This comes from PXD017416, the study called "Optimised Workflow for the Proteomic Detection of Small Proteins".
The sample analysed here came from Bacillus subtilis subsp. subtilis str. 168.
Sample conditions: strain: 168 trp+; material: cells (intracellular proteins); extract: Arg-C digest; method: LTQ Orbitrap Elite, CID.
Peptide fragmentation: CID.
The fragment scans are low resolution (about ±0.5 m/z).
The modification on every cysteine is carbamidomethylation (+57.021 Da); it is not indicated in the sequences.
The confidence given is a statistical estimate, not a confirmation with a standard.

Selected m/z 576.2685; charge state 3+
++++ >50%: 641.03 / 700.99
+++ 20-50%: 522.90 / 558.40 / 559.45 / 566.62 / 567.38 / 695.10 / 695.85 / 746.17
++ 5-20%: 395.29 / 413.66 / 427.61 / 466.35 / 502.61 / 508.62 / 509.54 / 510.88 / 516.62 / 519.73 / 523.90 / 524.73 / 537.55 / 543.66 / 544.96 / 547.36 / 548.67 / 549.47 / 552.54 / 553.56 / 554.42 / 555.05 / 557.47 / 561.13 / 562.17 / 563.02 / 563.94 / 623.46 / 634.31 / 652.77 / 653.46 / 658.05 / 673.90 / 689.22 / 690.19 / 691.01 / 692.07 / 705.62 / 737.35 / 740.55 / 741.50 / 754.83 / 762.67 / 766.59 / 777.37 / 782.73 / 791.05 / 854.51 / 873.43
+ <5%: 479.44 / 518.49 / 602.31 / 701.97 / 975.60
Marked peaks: 395.29 (y(3) +YGR) | 653.46 (y(5) +EE) | 873.43 (y(7) +GY) | 634.31 (y(11)^2) | 691.01 (y(12)^2 +L) | 754.83 (y(13)^2 +Q) | 547.36 (b(5)) | 741.50 (b(7) +HG) | 854.51 (b(8) +I) | 602.31 (b(11)^2 +GYE)
First choice: AM(ox)QLSHGIGYEEYGR - fairly confident
Modifications: oxidation on M2
Formula: C74H111N21O25S
Protein's organism: Bacillus subtilis